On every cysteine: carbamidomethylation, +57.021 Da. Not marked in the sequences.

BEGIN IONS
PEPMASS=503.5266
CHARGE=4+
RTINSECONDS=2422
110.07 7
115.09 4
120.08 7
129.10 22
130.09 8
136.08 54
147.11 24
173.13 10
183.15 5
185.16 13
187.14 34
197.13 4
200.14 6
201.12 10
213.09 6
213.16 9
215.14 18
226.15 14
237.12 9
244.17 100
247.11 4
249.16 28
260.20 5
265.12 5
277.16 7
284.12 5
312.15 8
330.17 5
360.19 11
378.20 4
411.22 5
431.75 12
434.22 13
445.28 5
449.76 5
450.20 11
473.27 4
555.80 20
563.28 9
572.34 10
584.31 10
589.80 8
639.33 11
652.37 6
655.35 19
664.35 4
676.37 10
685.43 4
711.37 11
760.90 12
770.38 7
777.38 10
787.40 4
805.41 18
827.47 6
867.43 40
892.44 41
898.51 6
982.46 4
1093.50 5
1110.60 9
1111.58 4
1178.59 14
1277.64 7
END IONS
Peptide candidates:
1. LYTLVLT(-h2o)DPDAPSRKDPK [0.60]
2. LYTLVLTD(-h2o)PDAPSRKDPK [0.25]
Ions assigned (first sequence): {"129.10": "y1-H2O", "130.09": "y1-NH3", "136.08": "imm Y", "147.11": "y1", "185.16": "int. LV-CO", "197.13": "int. LT(-h2o)", "213.09": "int. DP", "213.16": "int. LV", "215.14": "y5+++", "226.15": "y2-H2O", "237.12": "int. YT-CO", "244.17": "y2", "247.11": "int. YT-H2O", "249.16": "a2", "265.12": "int. YT", "277.16": "b2", "284.12": "int. PDA", "312.15": "int. LT(-h2o)D", "360.19": "b3-H2O", "378.20": "b3", "411.22": "int. VLT(-h2o)D", "449.76": "y8++", "473.27": "b4-H2O", "555.80": "y10++", "572.34": "b5-H2O", "584.31": "int. PSRKD", "685.43": "b6-H2O", "711.37": "y13++", "760.90": "y14++", "827.47": "y7", "898.51": "y8", "1110.60": "y10"}

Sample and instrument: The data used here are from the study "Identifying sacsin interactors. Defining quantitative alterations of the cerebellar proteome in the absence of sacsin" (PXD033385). Species in the dataset: Homo sapiens and Mus musculus. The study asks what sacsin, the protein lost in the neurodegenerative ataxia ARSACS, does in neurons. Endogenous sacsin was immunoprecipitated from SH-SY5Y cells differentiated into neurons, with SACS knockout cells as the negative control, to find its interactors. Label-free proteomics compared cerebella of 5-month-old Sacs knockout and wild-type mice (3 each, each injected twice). Sample details: strain: C57BL/6; material: cerebellum; genotype: wild type; extract: whole tissue lysate (8 M urea); method: Orbitrap Exploris 480. Protease used: trypsin. How were the ions fragmented? By HCD.